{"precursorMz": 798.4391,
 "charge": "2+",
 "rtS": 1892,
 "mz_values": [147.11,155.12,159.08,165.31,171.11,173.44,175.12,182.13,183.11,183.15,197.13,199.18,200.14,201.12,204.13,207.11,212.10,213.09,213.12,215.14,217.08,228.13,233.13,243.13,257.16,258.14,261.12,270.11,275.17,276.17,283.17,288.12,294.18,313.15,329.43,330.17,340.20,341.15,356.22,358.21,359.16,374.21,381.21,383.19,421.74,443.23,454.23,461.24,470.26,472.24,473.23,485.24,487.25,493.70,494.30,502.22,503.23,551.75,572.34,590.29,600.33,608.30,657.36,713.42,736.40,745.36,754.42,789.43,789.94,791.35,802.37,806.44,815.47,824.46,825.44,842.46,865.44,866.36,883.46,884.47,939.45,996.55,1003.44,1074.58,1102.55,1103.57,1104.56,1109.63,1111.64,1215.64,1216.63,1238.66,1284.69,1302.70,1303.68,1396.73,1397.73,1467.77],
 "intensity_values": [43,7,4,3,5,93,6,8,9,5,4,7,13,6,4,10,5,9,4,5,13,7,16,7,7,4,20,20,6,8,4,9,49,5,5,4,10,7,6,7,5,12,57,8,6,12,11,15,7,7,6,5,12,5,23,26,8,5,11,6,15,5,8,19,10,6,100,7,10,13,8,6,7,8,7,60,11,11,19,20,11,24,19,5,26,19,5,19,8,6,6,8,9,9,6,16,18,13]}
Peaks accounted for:
147.11  y1+
159.08  int. GT
182.13  b2-H2O+
183.11  b2-NH3+
200.14  b2+
201.12  int. LS
215.14  int. EL-CO
233.13  int. PY-CO
243.13  int. EL
257.16  b3+
261.12  int. PY
270.11  int. GTE-H2O
276.17  y2-H2O+
288.12  int. GTE
294.18  y2+
340.20  b4-H2O+
356.22  int. ELL
358.21  b4+
359.16  int. AGTE
374.21  int. PYL
381.21  y3+
421.74  b8++
461.24  int. PYLS
470.26  b9++
487.25  b5+
494.30  y4+
572.34  a6+
600.33  b6+
657.36  y5+
713.42  b7+
736.40  y6-H2O+
754.42  y6+
789.43  prec-H2O++
789.94  prec-NH3++
824.46  b8-H2O+
825.44  b8-NH3+
842.46  b8+
865.44  y7-H2O+
883.46  y7+
884.47  y7+ isotope
996.55  y8+
1109.63  y9+
1238.66  y10+
1284.69  b12-H2O+
1302.70  b12+
1396.73  y12+
1397.73  y12+ isotope
1467.77  y13+
Proposed sequence: KAGTELLEPYLSFK, almost certain
Modifications: none; Molecular formula: C75H118N16O22; Calculated mass: 1594.8607 Da; Source protein: Tetracycline resistance protein Tn5397 (tetM, Q188V1); Organism: Clostridioides difficile

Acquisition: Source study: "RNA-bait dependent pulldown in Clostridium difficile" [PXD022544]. Species of origin: Clostridioides difficile 630. Recorded for this sample: strain: 630; material: cell lysate; extract: RNA-bait pull-down eluate (streptavidin beads). The peptides result from digestion with trypsin. Note that the data were acquired on Orbitrap Fusion with HCD fragmentation.